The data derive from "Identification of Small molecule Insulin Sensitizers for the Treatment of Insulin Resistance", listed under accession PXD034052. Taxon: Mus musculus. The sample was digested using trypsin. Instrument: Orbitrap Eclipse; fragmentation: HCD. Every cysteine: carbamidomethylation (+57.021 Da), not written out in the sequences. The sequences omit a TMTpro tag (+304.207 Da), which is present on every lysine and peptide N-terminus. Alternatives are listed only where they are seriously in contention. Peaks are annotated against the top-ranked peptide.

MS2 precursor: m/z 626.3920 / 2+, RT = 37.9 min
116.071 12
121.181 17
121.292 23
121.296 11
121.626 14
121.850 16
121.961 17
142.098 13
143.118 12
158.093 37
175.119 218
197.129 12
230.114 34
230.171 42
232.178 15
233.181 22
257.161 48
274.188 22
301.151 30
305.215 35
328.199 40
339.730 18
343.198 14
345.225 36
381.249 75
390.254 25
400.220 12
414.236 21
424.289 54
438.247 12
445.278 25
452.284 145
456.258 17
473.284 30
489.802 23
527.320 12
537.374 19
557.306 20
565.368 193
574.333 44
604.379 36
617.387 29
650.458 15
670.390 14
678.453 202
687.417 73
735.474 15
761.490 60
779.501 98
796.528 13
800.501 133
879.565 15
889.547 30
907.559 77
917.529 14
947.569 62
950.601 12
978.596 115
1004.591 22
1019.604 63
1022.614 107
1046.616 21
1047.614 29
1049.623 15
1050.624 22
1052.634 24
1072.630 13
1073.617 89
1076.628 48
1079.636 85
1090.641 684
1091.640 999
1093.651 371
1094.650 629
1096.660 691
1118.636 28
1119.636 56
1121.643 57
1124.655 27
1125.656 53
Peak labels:
- 175.119: y1 +R
- 274.188: y2 +V
- 345.225: y3 +A
- 473.284: y4 +Q
- 574.333: y5 +T
- 687.417: y6 +L
- 800.501: y7 +L
- 452.284: b1 +F
- 565.368: b2 +L
- 678.453: b3 +L
- 779.501: b4 +T
- 907.559: b5 +Q
- 978.596: b6 +A
- 158.093: y1-NH3
- 257.161: y2-NH3
- 328.199: y3-NH3
- 456.258: y4-NH3
- 557.306: y5-NH3
- 670.390: y6-NH3
- 761.490: b4-H2O
- 889.547: b5-H2O
- 424.289: a1
- 537.374: a2
- 650.458: a3
- 879.565: a5
- 950.601: a6
- 617.387: prec-H2O 2+
- 301.151: internal TQA
- 343.198: internal LTQ
- 400.220: internal TQAV
- 414.236: internal LTQA
- 305.215: whole tag
Candidate: FLLTQAVR - 99%
Explained intensity: 29%
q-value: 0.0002
Taxon: Mus musculus
Peptide ends: one end was not made by the enzyme
Order not fixed by the main ion series: none